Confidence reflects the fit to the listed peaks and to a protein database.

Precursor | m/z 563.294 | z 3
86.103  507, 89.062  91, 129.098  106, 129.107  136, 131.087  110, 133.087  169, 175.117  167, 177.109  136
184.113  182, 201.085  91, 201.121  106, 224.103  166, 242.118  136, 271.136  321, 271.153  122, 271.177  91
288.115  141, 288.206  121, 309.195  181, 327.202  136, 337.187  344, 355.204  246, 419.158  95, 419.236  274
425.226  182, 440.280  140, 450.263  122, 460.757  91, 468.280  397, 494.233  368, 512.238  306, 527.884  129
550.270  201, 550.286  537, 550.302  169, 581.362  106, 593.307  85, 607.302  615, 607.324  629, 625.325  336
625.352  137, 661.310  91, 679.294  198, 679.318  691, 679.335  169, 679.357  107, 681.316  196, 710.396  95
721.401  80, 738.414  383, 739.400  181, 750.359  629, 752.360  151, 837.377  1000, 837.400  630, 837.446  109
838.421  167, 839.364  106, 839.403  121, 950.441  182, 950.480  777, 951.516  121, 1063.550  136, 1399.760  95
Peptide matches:
1. [Carbamidomethyl]-VNPGSIILSAEMMLR	0.70
Measured neutral mass: 1686.860 Da
Marked peaks: {"175.117": "y1", "201.085": "int(AE)", "201.121": "int(SI)", "271.136": "b2", "271.177": "y2-17", "288.115": "int(SAE)", "288.206": "y2", "419.158": "int(SAEM)", "419.236": "y3", "468.280": "int(PGSII)", "494.233": "b5-18", "512.238": "b5", "550.286": "y4", "581.362": "int(PGSIIL)", "607.324": "b6-18", "625.325": "b6", "661.310": "y5-18", "679.335": "y5", "721.401": "b7-17", "738.414": "b7", "750.359": "y6", "837.400": "y7", "950.480": "y8", "1063.550": "y9", "1399.760": "y13-18"}

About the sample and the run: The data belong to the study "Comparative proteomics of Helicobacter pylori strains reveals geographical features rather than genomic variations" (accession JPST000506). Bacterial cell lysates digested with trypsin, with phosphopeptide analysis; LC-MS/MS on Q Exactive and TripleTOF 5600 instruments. Conditions of this sample: organism: Helicobacter pylori. The sample was digested using trypsin.